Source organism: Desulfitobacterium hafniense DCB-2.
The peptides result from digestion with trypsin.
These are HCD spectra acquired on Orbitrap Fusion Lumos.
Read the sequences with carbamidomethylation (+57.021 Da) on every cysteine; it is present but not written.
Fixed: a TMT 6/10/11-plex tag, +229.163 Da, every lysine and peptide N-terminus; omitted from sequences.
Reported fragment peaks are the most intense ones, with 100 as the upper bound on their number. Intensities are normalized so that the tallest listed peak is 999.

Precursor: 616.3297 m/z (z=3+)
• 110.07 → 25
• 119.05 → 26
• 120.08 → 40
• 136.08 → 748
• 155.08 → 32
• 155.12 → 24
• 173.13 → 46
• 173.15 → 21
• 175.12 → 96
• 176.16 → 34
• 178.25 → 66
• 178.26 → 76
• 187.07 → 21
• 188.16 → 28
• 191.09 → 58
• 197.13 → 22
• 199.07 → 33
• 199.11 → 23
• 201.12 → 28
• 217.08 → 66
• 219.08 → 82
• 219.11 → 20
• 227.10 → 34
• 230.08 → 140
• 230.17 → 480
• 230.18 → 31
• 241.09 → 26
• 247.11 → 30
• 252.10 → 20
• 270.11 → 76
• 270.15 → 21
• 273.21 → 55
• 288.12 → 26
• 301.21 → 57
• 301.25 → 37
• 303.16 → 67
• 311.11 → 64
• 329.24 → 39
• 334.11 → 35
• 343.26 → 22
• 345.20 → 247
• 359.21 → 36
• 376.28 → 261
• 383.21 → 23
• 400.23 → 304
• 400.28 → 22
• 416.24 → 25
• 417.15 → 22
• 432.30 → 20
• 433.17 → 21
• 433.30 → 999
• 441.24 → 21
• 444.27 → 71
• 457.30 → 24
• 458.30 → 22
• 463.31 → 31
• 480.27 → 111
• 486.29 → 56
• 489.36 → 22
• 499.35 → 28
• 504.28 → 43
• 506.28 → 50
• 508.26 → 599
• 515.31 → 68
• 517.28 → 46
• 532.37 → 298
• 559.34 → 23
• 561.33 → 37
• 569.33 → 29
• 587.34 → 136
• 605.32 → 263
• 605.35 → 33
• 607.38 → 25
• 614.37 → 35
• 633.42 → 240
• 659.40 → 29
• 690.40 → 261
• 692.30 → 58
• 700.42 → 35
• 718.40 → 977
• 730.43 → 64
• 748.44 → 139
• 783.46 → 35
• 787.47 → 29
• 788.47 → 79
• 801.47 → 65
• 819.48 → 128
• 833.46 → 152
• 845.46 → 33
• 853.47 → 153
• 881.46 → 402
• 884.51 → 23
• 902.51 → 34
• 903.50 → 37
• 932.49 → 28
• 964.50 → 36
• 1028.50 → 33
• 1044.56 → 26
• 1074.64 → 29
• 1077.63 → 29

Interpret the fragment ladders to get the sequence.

With m/z 616.3297 and charge 3+, the precursor has a neutral mass of 1845.967 Da.

Reading from the C-terminal end, the y series starts at water plus a proton (19.018):
y1 376.28: +357.26 = K(+229.16)
y2 433.30: +57.02 = G
y3 532.37: +99.07 = V
y4 633.42: +101.05 = T
y5 748.44: +115.02 = D
y6 819.48: +71.04 = A
How far from the last y ion to MH+? 1027.49 = a stretch that the mass alone does not identify

b series from the N-terminal end, starting value H+ (1.007):
b1 345.20: +344.19 = D with the terminal +229.16
b2 508.26: +163.06 = Y
b3 605.32: +97.06 = P
b4 718.40: +113.08 = L/I
b5 881.46: +163.06 = Y
b6 1028.50: +147.04 = M(+15.99)

Record: peptide DYPLYM[+15.9949]ADTVGK, matched; mass 1845.959 Da, calculated. The masses do not tell L from I, so that choice is not read from the ladders.

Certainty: very strong
Matched peaks: immonium Y (136.08); internal TV-CO (173.13); internal AD (187.07); internal M[+15.9949]A-CO (191.09); internal DT-H2O (199.07); internal TV (201.12); internal DT (217.08); internal M[+15.9949]A (219.08); cleaved tag (230.17); internal ADT-H2O (270.11); internal ADT (288.12); internal YM[+15.9949] (311.11); internal M[+15.9949]AD (334.11); b1 (345.20); y1 (376.28); y2 (433.30); a2 (480.27); b2 (508.26); y3 (532.37); b3 (605.32); y4 (633.42); a4 (690.40); b4 (718.40); y5-H2O (730.43); y5 (748.44); y6-H2O (801.47); y6 (819.48); a5 (853.47); b5 (881.46); y7-CH4SO (902.51); b6-CH4SO (964.50); b6 (1028.50)